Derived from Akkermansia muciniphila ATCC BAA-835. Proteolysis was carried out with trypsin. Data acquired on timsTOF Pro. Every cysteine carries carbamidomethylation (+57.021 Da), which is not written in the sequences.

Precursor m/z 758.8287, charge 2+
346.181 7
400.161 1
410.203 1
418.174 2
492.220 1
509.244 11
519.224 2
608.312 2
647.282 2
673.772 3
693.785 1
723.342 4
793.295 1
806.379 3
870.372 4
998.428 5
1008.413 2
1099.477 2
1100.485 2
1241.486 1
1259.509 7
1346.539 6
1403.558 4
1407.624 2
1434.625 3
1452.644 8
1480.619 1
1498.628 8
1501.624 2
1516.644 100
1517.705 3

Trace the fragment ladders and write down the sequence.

With m/z 758.8287 and charge 2+, the precursor has a neutral mass of 1515.643 Da.

In the y series, reading runs from the C-terminus and begins at water plus a proton (19.018):
y? 346.181: +327.163 = a gap of unknown composition
y? 509.244: +163.063 = Y
y? 608.312: +99.068 = V
y? 723.342: +115.030 = D
y? 870.372: +147.030 = M(+15.99)
y? 998.428: +128.056 = Q
y? 1099.477: +101.049 = T
y? 1259.509: +160.032 = C(+57.02)
y? 1346.539: +87.030 = S
y? 1403.558: +57.019 = G
Delta (MH+ - last y): 113.09 = L/I

b series, read from the N-terminus, starting from a proton (1.007):
b? 418.174: +417.167 = a gap of unknown composition
b? 519.224: +101.050 = T
b? 647.282: +128.058 = Q
b? 1008.413: +361.131 = a gap of unknown composition

Combined: LGSCTQM[Oxidation]DVY{327.163}. These steps give only the mass of each gap. L stands for leucine or isoleucine, which have the same mass.

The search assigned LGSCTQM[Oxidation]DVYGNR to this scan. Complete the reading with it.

327.163 Da is GNR, whose residues add up to 327.166.
Total: 1515.645 Da calculated, 1515.643 Da from the precursor.

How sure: secure, 99%
Fragment annotation: y3 (346.181), b4-H2O (400.161), b4 (418.174), y4-NH3 (492.220), y4 (509.244), b5 (519.224), y5 (608.312), b6 (647.282), y11++ (673.772), y6 (723.342), y7-CH4SO (806.379), y7 (870.372), y8 (998.428), b9 (1008.413), y9 (1099.477), y9 iso1 (1100.485), y10-H2O (1241.486), y10 (1259.509), y11 (1346.539), y12 (1403.558), p (1516.644)